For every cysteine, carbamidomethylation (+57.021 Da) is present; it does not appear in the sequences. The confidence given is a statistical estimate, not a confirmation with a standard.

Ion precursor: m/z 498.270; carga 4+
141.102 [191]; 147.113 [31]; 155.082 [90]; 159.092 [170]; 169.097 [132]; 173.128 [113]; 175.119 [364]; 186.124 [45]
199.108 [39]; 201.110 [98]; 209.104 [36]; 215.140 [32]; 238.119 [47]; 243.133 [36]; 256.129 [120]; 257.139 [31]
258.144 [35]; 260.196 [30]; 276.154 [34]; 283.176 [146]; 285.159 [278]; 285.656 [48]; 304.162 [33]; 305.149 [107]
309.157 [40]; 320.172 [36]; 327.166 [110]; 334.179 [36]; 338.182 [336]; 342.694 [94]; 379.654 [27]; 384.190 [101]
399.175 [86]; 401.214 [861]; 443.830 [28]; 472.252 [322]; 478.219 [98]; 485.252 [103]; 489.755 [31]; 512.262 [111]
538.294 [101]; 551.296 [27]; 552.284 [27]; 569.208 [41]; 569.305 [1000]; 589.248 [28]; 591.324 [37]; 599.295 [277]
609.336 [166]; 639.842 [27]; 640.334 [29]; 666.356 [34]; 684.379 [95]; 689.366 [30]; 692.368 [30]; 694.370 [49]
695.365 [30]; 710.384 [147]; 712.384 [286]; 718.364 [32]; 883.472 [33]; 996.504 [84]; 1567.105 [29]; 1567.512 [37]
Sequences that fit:
1. TVHFNLPGKPGTATPAPER, 99%
Theoretical neutral mass: 1989.0432 Da
Share of listed intensity explained: 79%
Backbone bonds with an ion: 11 of 18
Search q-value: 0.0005
Neutral mass: 1989.051 Da
Marked peaks: 175.119 y1 | 304.162 y2 | 401.214 y3 | 201.110 y3++ | 472.252 y4 | 569.305 y5 | 285.159 y5++ | 996.504 y10 | 591.324 y12++ | 639.842 y13++ | 338.182 b3 | 485.252 b4 | 243.133 b4++ | 599.295 b5 | 712.384 b6 | 384.190 y3-NH3 | 551.296 y5-H2O | 552.284 y5-NH3 | 276.154 y5-H2O++ | 327.166 y6-NH3++ | 489.755 y10-H2O++ | 320.172 b3-H2O | 694.370 b6-H2O | 695.365 b6-NH3 | 173.128 a2 | 684.379 a6 | 141.102 internal PA-CO | 155.082 internal PG | 169.097 internal PA | 186.124 internal GK | 199.108 internal TP | 238.119 internal PGT-H2O | 256.129 internal PGT | 283.176 internal PGK | 399.175 internal HFN | 512.262 internal HFNL

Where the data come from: The sample material stems from Verticillium dahliae JR2. The sample: strain: JR2; material: mycelium; medium: simulated xylem medium (liquid); time: 2 days. Protease for the digest: trypsin. Fragment spectra were generated by HCD and measured on Q Exactive HF.